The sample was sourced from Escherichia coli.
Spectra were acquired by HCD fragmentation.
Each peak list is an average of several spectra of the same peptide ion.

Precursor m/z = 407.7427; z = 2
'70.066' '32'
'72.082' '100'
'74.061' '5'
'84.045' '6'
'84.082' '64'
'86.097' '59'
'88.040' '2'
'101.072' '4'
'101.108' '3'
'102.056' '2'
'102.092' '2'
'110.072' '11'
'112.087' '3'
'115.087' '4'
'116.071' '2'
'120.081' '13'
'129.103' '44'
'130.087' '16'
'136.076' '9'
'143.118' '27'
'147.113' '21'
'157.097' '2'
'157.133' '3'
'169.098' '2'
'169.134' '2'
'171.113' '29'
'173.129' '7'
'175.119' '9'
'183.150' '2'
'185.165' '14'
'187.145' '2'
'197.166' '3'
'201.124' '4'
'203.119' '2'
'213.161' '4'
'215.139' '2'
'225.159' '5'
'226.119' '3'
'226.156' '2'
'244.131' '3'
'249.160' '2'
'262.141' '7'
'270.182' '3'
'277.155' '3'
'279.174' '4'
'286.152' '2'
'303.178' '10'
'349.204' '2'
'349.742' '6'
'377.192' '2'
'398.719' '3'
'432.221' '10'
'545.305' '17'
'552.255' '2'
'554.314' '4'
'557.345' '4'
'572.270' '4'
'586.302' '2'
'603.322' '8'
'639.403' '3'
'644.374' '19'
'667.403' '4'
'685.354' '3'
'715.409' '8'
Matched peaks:
m/z 175.119: y1
m/z 303.178: y2
m/z 432.221: y3
m/z 545.305: y4
m/z 644.374: y5
m/z 715.409: y6
m/z 171.113: b2
m/z 270.182: b3
m/z 286.152: y2-NH3
m/z 349.204: y6-H2O²⁺
m/z 143.118: a2
m/z 185.165: int. VL-CO
m/z 213.161: int. VL
m/z 72.082: imm(V)
m/z 84.045: imm(E-H2O)
m/z 86.097: imm(L/I)
m/z 101.072: imm(Q)
m/z 102.056: imm(E)
m/z 112.087: imm(R-NH3)
Putative peptide: VAVLEQR
Match confidence: leaning, 75%
Other contenders: VAVEIQR - doubtful, 15%